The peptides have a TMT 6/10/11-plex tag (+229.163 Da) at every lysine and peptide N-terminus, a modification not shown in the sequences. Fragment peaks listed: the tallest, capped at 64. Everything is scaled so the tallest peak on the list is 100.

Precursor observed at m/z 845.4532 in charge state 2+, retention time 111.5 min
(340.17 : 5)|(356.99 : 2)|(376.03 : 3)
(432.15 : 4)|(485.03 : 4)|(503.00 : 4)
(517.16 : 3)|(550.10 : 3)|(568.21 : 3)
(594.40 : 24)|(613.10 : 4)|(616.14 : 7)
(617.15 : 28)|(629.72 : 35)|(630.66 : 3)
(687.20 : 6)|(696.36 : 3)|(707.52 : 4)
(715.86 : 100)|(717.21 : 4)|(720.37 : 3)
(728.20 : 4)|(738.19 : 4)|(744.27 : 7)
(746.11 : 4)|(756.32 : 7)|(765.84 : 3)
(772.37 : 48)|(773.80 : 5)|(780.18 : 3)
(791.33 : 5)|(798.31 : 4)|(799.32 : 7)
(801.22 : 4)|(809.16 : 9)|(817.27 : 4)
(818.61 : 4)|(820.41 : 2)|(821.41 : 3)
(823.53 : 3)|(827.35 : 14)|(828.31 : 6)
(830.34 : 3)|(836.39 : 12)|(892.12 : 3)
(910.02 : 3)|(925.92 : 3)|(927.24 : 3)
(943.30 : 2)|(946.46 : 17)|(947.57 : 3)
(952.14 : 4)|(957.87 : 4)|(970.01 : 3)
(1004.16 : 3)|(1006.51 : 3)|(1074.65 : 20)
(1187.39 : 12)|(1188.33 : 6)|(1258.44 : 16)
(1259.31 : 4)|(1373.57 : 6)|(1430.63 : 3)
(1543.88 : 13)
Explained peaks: y4+ = 432.15, y5+ = 503.00, y6+ = 616.14, y7+ = 744.27, b4+ = 613.10, b5+ = 728.20, b6+ = 799.32, b7+ = 946.46, b8+ = 1074.65, b9+ = 1187.39, b10+ = 1258.44, b11+ = 1373.57, b12+ = 1430.63, b13+ = 1543.88, y5-H2O+ = 485.03, precursor-H2O++ = 836.39, b7+ M+1 = 947.57, b9+ M+1 = 1188.33, b10+ M+1 = 1259.31
Assignment: LGNVDAFQLADGLQ (confident)
Modifications: only the fixed ones; Elemental formula: C72[13C]4H121N18[15N]O24; Precursor mass error: -1.1 ppm; Matched intensity: 28%; Backbone bonds with an ion: 10 of 13; Organism: Homo sapiens; Peptide ends: one end was not made by the enzyme; Residues whose order the peaks leave open: L1-V4

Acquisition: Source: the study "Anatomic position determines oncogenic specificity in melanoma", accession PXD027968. Organism(s): Homo sapiens. Conditions of this sample: strain: WM3918; material: melanoma cells; genotype: CRKL overexpression; extract: anti-V5 immunoprecipitation; multiplexed groups: V5-tagged CRKL bait (6 replicates) and untagged CRKL control (5 replicates). For digestion, trypsin was used. The spectra come from Orbitrap Fusion Lumos, and fragmentation was by CID. Expect fragment mass errors of up to 0.5 m/z.